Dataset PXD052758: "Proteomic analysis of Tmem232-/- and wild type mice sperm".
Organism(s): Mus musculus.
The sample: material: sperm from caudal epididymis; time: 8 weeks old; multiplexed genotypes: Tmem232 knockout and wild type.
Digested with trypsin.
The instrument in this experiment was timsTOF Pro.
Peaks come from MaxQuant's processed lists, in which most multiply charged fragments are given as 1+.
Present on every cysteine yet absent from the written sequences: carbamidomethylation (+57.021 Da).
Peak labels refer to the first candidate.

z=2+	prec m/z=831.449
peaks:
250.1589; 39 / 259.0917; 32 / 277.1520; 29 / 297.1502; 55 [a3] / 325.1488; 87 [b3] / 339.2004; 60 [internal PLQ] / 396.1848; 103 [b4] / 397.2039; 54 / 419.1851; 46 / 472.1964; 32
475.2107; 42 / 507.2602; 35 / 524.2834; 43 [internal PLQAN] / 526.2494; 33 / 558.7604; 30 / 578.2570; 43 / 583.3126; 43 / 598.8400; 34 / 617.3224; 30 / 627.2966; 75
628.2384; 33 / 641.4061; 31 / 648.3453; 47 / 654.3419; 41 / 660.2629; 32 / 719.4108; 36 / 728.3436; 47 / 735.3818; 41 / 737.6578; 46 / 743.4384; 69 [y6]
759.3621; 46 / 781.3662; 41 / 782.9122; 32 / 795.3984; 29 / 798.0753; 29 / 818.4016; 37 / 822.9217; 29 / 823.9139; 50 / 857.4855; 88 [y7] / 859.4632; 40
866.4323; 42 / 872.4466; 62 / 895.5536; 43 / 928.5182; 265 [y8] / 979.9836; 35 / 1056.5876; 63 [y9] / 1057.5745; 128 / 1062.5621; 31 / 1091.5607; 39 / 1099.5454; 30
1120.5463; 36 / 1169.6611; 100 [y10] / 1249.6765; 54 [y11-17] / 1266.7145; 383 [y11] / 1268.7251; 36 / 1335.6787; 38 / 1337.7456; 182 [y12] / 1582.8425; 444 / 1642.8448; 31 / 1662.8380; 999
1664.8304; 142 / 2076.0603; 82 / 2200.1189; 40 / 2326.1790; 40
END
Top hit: [-17.0265]-QNVAPLQANEVNILR 0.99
Formula: C72H120N22O23
Calculated mass: 1660.8897 Da
Matched intensity: 30%
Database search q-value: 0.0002
Source protein: Dynein axonemal heavy chain 17 (Dnah17, Q69Z23)
Location: 1184-1198
Precursor neutral mass: 1660.883 Da